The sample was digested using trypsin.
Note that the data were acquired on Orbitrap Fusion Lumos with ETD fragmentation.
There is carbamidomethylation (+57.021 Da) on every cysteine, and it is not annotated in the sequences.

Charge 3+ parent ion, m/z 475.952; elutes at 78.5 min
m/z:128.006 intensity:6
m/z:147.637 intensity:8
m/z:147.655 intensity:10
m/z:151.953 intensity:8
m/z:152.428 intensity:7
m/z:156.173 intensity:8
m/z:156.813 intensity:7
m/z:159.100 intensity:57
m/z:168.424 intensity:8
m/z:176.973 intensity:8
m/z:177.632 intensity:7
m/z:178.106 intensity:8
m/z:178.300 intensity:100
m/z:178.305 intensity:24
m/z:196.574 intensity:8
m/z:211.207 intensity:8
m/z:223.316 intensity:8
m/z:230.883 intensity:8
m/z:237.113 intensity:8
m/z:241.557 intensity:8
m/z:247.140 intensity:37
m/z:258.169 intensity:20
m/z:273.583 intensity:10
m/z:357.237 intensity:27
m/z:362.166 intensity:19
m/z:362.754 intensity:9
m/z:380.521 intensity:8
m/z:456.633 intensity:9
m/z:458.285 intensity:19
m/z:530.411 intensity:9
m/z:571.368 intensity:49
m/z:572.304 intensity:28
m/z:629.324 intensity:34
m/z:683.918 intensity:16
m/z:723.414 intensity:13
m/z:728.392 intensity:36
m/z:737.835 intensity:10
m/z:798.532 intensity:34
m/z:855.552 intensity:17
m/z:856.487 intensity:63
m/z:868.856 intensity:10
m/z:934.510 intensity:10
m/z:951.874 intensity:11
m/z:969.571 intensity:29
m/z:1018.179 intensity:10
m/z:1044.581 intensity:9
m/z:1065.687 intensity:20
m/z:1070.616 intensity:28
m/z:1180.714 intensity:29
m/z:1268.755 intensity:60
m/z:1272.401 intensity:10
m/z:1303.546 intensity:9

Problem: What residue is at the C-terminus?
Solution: Arginine, i.e. R.

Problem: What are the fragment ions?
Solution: z1 +R at 159.100, z2 +V at 258.169, z3 +V at 357.237, z4 +T at 458.285, z5 +L at 571.368, z7 +VK at 798.532, z8 +G at 855.552, z10 +LP at 1065.687, z11 +D at 1180.714, c2 +TQ at 247.140, c3 +D at 362.166, c5 +LP at 572.304, c6 +G at 629.324, c7 +V at 728.392, c8 +K at 856.487, c9 +L at 969.571, c10 +T at 1070.616, c12 +VV at 1268.755

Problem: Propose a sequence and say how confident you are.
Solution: TQDLPGVKLTVVR, 0.99

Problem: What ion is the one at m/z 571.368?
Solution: The peak at m/z 571.368 comes from z5, that is, the last 5 residues (LTVVR), charge 1+.

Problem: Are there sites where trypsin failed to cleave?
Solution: The number of missed sites is 1: after K8.